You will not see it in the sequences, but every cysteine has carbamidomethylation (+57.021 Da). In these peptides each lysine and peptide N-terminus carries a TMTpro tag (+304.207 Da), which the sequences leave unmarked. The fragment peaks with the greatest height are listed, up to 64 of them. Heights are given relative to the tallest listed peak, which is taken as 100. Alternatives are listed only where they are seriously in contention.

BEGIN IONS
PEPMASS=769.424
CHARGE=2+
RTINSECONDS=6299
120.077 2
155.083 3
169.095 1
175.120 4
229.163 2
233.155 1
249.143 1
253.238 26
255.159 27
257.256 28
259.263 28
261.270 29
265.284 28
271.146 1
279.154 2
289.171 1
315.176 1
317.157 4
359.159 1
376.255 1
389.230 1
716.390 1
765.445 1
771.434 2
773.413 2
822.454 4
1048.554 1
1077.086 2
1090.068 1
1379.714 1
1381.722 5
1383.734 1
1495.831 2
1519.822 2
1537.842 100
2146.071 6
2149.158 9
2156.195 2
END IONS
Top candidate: AGGPEGPPWLPR, 0.90
PTMs: only the fixed ones | Theoretical neutral mass: 1536.8374 Da | From protein: Tubulin tyrosine ligase-like family, member 12 (Ttll12, G3HXU0) | Protein's organism: Cricetulus griseus | Precursor neutral mass: 1536.833 Da
Assignments: [(175.12, "y1"), (376.26, "b1"), (716.39, "b5"), (765.45, "y6"), (773.41, "b6"), (822.45, "y7"), (1048.55, "y9"), (1537.84, "parent")]

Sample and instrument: The specimen is from Cricetulus griseus. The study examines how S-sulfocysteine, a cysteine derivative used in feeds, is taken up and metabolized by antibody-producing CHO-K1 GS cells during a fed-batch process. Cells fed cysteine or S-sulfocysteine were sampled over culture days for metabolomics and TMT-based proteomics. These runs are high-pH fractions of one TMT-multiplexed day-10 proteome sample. Conditions of this sample: run type: fraction series; strain: CHO-K1 GS; material: cells; extract: tryptic peptides, high pH reversed-phase fraction; fraction: fraction 3. The proteins had been digested by trypsin. The instrument used was timsTOF Pro.